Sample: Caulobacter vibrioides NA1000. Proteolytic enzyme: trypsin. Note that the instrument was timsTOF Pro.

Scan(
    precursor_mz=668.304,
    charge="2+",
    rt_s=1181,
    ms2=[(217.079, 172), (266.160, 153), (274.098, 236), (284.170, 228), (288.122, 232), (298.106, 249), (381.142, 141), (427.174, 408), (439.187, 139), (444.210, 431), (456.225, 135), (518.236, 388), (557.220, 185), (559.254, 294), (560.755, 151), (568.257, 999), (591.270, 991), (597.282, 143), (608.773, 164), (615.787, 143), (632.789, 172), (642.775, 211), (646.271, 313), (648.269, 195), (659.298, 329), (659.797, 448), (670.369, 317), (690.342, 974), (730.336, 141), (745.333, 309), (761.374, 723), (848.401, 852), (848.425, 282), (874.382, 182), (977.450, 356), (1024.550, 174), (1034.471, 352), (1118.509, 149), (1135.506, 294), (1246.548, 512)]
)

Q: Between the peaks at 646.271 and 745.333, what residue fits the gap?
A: Between the peaks lies a gap of 99.062, matching valine (V), for which the residue mass is 99.068.

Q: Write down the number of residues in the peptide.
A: Its length is 12 residues.

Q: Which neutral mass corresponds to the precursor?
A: It is 1334.593 Da, since (m/z − 1.00728) × 2 gives that value.

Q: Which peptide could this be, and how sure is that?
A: AETGESAVFC(cam)HK [99%]

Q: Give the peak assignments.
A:
284.170: y2
444.210: y3
591.270: y4
690.342: y5
761.374: y6
848.401: y7
977.450: y8
1034.471: y9
1135.506: y10
568.257: y10^2
632.789: y11^2
646.271: b7
745.333: b8
266.160: y2-H2O
427.174: y3-NH3
1118.509: y10-NH3
559.254: y10-H2O^2
1246.548: y11-H2O
557.220: b6-H2O
874.382: b9-H2O
659.298: precursor-H2O^2
659.797: precursor-NH3^2

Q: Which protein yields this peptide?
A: Proline--tRNA ligase (proS, B8GWT1), residues 214 to 225.

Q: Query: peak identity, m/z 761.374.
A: The peak at m/z 761.374 comes from y6, that is, the last 6 residues (AVFCHK), charge 1+.

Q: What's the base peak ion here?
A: For m/z 568.257, the assignment is y10^2: the last 10 residues (TGESAVFCHK), charge 2+.